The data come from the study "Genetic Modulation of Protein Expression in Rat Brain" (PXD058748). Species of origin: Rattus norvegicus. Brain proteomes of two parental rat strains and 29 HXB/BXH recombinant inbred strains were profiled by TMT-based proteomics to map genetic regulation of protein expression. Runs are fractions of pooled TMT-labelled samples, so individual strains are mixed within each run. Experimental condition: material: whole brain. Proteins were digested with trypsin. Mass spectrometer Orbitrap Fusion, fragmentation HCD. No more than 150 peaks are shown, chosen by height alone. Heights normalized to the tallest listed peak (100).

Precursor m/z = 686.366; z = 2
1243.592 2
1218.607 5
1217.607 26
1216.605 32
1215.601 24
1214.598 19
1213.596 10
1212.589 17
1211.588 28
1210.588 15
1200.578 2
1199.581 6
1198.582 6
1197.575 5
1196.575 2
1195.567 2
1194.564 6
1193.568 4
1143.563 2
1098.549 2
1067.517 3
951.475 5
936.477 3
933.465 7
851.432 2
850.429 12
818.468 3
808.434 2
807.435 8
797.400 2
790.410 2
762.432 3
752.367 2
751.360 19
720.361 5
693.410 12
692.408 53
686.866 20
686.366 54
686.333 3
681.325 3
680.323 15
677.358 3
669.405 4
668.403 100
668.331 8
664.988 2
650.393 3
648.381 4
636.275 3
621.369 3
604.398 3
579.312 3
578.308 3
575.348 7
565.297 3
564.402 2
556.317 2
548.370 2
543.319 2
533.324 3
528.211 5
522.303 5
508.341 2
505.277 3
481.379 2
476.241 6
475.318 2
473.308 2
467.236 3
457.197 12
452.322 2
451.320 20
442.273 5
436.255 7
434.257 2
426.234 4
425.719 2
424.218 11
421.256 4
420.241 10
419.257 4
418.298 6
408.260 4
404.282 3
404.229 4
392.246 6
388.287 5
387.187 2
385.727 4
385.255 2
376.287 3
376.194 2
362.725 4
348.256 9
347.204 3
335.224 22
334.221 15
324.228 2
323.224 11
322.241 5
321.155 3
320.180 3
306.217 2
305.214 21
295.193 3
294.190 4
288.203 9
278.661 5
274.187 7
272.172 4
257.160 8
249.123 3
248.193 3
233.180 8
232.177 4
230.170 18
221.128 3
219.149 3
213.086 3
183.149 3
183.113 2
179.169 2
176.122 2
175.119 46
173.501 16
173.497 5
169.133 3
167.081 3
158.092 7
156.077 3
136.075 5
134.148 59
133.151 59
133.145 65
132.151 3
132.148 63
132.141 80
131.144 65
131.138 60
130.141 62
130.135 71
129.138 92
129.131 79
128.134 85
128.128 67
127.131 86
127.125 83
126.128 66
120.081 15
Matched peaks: y1 +R 175.119; y2 +V 274.187; y3 +F 421.256; y4 +T 522.303; y5 +V 621.369; y6 +A 692.408; y7 +D 807.435; y8 +E 936.477; b1 +(+304.21)-M 436.255; b2 +E 565.297; b3 +D 680.323; b4 +A 751.360; b5 +V 850.429; b6 +T 951.475; b7 +F 1098.549; y1-17 158.092; y2-17 257.160; y4-17 505.277; y7-17 790.410; b6-18 933.465; a1 408.260; p-18^2+ 677.358; p^2+ 686.366; DAVT internal 387.187; Imm-F 120.081; whole tag 305.214; reporter ion 126.128; reporter ion 127.125; reporter ion 127.131; reporter ion 128.128; reporter ion 128.134; reporter ion 129.131; reporter ion 129.138; reporter ion 130.135; reporter ion 130.141; reporter ion 131.138; reporter ion 131.144; reporter ion 132.141; reporter ion 132.148; reporter ion 132.151; reporter ion 133.145; reporter ion 133.151; reporter ion 134.148; y1 M+1 176.122; whole tag M+1 306.217; b3 M+1 681.325; p^2+ M+1 686.866; y6 M+1 693.410; b4 M+1 752.367; y7 M+1 808.434; b5 M+1 851.432
Suggested sequence: (+304.21)-MEDAVTFVR, firm, 99%
Modified residues: a TMTpro tag on the N-terminus
Molecular formula: C54[13C]7H99N13[15N]2O18S
Backbone bonds with an ion: 8 of 8
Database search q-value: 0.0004
Species: Rattus norvegicus